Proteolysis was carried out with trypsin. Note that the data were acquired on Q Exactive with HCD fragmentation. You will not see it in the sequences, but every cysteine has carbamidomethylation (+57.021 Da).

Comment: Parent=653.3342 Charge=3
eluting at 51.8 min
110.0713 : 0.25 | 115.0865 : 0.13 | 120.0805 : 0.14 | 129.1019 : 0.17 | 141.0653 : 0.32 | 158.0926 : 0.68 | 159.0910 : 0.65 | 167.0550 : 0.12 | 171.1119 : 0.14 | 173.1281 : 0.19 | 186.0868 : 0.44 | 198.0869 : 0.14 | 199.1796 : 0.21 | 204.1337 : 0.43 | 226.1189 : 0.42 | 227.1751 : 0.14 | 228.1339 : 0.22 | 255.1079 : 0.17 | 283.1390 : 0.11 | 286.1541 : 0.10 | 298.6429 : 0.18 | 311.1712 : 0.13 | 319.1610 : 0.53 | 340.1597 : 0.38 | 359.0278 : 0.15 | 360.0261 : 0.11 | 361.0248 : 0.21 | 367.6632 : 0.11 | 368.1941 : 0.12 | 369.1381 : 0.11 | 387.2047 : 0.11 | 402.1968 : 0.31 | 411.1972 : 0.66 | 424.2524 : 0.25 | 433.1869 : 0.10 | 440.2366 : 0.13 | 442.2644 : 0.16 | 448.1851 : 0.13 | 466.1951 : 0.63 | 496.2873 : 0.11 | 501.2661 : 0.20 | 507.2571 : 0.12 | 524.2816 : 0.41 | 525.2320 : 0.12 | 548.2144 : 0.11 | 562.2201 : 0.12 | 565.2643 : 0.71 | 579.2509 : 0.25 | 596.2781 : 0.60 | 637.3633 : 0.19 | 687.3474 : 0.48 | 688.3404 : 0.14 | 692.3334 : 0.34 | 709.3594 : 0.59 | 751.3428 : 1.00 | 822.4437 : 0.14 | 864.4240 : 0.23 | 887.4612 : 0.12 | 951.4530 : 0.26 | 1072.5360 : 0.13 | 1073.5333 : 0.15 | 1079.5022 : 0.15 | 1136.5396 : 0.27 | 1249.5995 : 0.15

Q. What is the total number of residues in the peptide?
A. It has 19 residues.

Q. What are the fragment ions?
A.
204.1337 y2
319.1610 y3
466.1951 y4
565.2643 y5
751.3428 y6
864.4240 y7
951.4530 y8
1136.5396 y11
186.0868 b2
283.1390 b3
411.1972 b4
596.2781 b6
709.3594 b7
822.4437 b8
129.1019 y1-H2O
402.1968 y4-CH4SO
448.1851 y4-H2O
501.2661 y5-CH4SO
687.3474 y6-CH4SO
367.6632 y6-NH3(2+)
887.4612 y8-CH4SO
1072.5360 y11-CH4SO
579.2509 b6-NH3
692.3334 b7-NH3
158.0926 a2
171.1119 IG internal
199.1796 II-CO internal
226.1189 PQ internal
227.1751 II internal
228.1339 IGG internal
286.1541 WV internal
340.1597 PQN internal
387.2047 SLW internal
433.1869 WVM(ox) internal
524.2816 PQNAI internal
548.2144 WVM(ox)N(deam) internal
637.3633 PQNAII internal
159.0910 imm W
1073.5333 y11-CH4SO isotope

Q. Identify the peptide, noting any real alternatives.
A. NAPQNAIIGGASLWVM(ox)N(deam)GK
Est. probability: 99%
Lower-ranked matches: n/a